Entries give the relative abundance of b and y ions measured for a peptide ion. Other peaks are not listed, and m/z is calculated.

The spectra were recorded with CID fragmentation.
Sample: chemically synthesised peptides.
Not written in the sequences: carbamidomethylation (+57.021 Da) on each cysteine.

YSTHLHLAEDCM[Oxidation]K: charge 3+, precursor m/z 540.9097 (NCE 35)
245.108  3 = b4²⁺
251.103  11 = b2
285.107  3 = y4²⁺
294.148  2 = y2
301.650  4 = b5²⁺
352.150  5 = b3
370.180  24 = b6²⁺
385.146  6 = y6²⁺
426.722  44 = b7²⁺
441.688  29 = y7²⁺
454.179  19 = y3
462.240  65 = b8²⁺
489.209  22 = b4
510.218  20 = y8²⁺
526.762  38 = b9²⁺
566.760  23 = y9²⁺
569.206  17 = y4
584.275  29 = b10²⁺
602.293  12 = b5
635.289  25 = y10²⁺
664.290  8 = b11²⁺
685.813  100 = y11²⁺
698.248  49 = y5
729.329  77 = y12²⁺
737.808  9 = b12²⁺
739.352  35 = b6
769.286  46 = y6
852.436  5 = b7
882.370  12 = y7
923.473  2 = b8
1019.428  3 = y8
1052.516  1 = b9
1132.513  1 = y9
1167.543  1 = b10

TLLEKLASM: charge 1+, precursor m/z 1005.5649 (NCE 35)
308.127  1 = y3
328.223  3 = b3
421.212  1 = y4
457.266  14 = b4
549.307  10 = y5
585.361  13 = b5
678.349  6 = y6
698.445  72 = b6
769.482  100 = b7
791.433  8 = y7
856.514  62 = b8
904.517  1 = y8

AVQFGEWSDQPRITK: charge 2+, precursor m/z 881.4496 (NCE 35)
248.160  1 = y2
299.171  6 = b3
361.245  3 = y3
429.246  1 = y7²⁺
446.240  6 = b4
472.762  2 = y8²⁺
503.261  4 = b5
517.346  3 = y4
565.801  2 = y9²⁺
614.398  58 = y5
630.323  3 = y10²⁺
632.304  13 = b6
658.833  2 = y11²⁺
701.331  1 = b12²⁺
732.367  24 = y12²⁺
742.457  100 = y6
796.397  16 = y13²⁺
808.397  5 = b14²⁺
818.383  22 = b7
845.931  3 = y14²⁺
857.484  17 = y7
905.415  6 = b8
944.516  37 = y8
1020.442  37 = b9
1130.595  35 = y9
1148.501  13 = b10
1259.638  13 = y10
1316.659  23 = y11
1401.655  3 = b12
1463.728  14 = y12
1514.739  8 = b13
1591.786  1 = y13
1615.786  2 = b14

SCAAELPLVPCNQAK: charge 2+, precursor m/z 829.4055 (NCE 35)
248.070  1 = b2
319.107  1 = b3
346.208  1 = y3
390.144  1 = b4
408.705  1 = y7²⁺
460.251  1 = y4
513.774  1 = y9²⁺
519.187  4 = b5
570.316  1 = y10²⁺
620.282  1 = y5
632.271  25 = b6
634.837  1 = y11²⁺
670.356  1 = y12²⁺
705.874  1 = y13²⁺
717.335  100 = y6
729.324  2 = b7
816.403  8 = y7
842.408  4 = b8
929.487  2 = y8
941.476  72 = b9
1026.540  86 = y9
1038.529  1 = b10
1139.624  13 = y10
1198.559  1 = b11
1268.667  3 = y11
1312.602  1 = b12
1339.704  1 = y12
1410.741  1 = y13
1440.661  1 = b13
1511.698  2 = b14
1570.772  1 = y14

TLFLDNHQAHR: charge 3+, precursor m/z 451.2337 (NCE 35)
175.119  1 = y1
192.111  1 = y3²⁺
215.139  8 = b2
256.140  1 = y4²⁺
312.178  1 = y2
324.670  1 = y5²⁺
362.207  1 = b3
381.691  2 = y6²⁺
383.215  1 = y3
421.214  1 = b7²⁺
439.205  2 = y7²⁺
475.292  1 = b4
485.243  1 = b8²⁺
495.747  6 = y8²⁺
511.274  1 = y4
520.762  1 = b9²⁺
569.281  100 = y9²⁺
589.291  1 = b10²⁺
590.318  1 = b5
625.823  1 = y10²⁺
648.332  1 = y5
704.361  1 = b6
762.375  1 = y6
841.420  1 = b7
877.402  1 = y7
1040.516  1 = b9

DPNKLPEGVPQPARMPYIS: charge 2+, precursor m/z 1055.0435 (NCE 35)
327.130  1 = b3
382.197  1 = y3
455.225  3 = b4
479.250  2 = y4
524.277  1 = b10²⁺
568.309  7 = b5
580.300  1 = y10²⁺
588.306  1 = b11²⁺
610.291  2 = y5
658.345  1 = y12²⁺
665.362  1 = b6
672.351  1 = b13²⁺
750.402  1 = b14²⁺
766.392  4 = y6
771.393  3 = y14²⁺
794.404  4 = b7
815.922  2 = b15²⁺
837.429  4 = y7
851.426  2 = b8
864.448  2 = b16²⁺
891.982  6 = y16²⁺
934.482  9 = y8
945.980  9 = b17²⁺
949.004  11 = y17²⁺
950.494  17 = b9
997.530  100 = y18²⁺
1002.522  36 = b18²⁺
1047.547  1 = b10
1062.540  1 = y9
1159.593  28 = y10
1175.605  2 = b11
1258.661  2 = y11
1272.658  1 = b12
1315.683  6 = y12
1343.695  1 = b13
1444.725  2 = y13
1499.797  1 = b14
1541.778  41 = y14
1630.837  3 = b15
1654.862  6 = y15
1727.890  1 = b16
1782.957  1 = y16
1897.000  1 = y17

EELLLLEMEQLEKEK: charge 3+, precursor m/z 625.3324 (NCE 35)
259.092  1 = b2
267.150  1 = y4²⁺
276.155  1 = y2
372.177  1 = b3
387.721  1 = y6²⁺
404.250  1 = y3
452.243  1 = y7²⁺
485.261  1 = b4
517.763  2 = y8²⁺
533.293  1 = y4
582.284  13 = y9²⁺
598.345  1 = b5
638.826  54 = y10²⁺
695.368  100 = y11²⁺
711.429  1 = b6
751.910  24 = y12²⁺
774.436  1 = y6
799.921  1 = b13²⁺
808.452  12 = y13²⁺
840.471  1 = b7
864.442  1 = b14²⁺
872.974  1 = y14²⁺
903.478  1 = y7
971.512  1 = b8
1034.519  1 = y8

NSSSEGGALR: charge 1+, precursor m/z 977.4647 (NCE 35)
288.203  1 = y2
289.114  2 = b3
359.240  1 = y3
416.262  3 = y4
473.283  100 = y5
505.189  3 = b5
562.210  1 = b6
602.326  10 = y6
619.232  3 = b7
689.358  15 = y7
690.269  4 = b8
776.390  19 = y8
803.353  4 = b9
863.422  14 = y9

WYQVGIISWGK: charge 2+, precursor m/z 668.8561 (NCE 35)
204.134  5 = y2
350.150  25 = b2
352.211  1 = y6²⁺
380.721  1 = y7²⁺
390.214  15 = y3
477.246  47 = y4
478.208  50 = b3
494.285  7 = y9²⁺
575.816  1 = y10²⁺
577.277  34 = b4
590.330  44 = y5
634.298  8 = b5
703.414  16 = y6
747.382  25 = b6
760.435  100 = y7
859.504  68 = y8
860.466  59 = b7
947.499  9 = b8
987.562  99 = y9
1133.578  7 = b9
1150.625  7 = y10
1190.599  5 = b10

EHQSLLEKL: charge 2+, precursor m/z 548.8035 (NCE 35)
260.197  44 = y2
267.109  41 = b2
298.145  1 = b5²⁺
308.207  1 = y5²⁺
389.239  30 = y3
395.167  21 = b3
415.753  1 = y7²⁺
419.209  3 = b7²⁺
482.199  4 = b4
483.256  88 = b8²⁺
484.282  48 = y8²⁺
502.324  50 = y4
595.283  12 = b5
615.408  15 = y5
702.440  74 = y6
708.367  29 = b6
830.498  100 = y7
837.410  65 = b7
965.505  10 = b8
967.557  1 = y8